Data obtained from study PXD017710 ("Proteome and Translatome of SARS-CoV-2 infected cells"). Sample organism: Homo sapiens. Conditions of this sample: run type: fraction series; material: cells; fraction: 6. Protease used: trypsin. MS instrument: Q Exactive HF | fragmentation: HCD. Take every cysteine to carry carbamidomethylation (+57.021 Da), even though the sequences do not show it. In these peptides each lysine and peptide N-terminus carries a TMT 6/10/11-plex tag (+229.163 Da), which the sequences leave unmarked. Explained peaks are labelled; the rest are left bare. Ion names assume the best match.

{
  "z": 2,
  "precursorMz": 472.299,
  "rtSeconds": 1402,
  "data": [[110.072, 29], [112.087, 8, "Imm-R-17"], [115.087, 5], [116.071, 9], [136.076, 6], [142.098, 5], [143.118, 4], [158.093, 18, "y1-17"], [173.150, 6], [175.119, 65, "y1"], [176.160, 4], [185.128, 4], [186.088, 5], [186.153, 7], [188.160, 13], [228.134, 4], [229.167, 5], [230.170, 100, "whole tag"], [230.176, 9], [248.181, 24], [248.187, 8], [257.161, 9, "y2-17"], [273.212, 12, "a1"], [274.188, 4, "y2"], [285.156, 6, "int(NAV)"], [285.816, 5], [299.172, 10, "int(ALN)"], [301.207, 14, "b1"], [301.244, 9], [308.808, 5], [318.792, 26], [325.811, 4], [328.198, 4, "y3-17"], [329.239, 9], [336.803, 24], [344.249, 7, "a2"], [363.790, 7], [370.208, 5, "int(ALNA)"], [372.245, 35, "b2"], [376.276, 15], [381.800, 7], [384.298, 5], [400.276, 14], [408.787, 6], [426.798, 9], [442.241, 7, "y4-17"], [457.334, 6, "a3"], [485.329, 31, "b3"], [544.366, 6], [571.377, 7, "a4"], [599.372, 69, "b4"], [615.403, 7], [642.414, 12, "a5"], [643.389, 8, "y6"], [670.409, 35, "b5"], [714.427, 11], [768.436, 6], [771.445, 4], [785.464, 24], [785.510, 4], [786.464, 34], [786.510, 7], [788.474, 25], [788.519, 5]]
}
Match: AALNAVR
Conf.: very high, 99%
Other candidates: nothing close
Modified residues: only the fixed ones; Monoisotopic mass: 942.5814 Da; Explained intensity: 53%; Bonds covered: 6 of 6; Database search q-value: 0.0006; From protein: Na(+)/H(+) exchange regulatory cofactor NHE-RF1 (NHERF1, O14745); Position in protein: 81-87; Protein's organism: Homo sapiens; Observed mass: 942.583 Da; Residues whose order the peaks leave open: none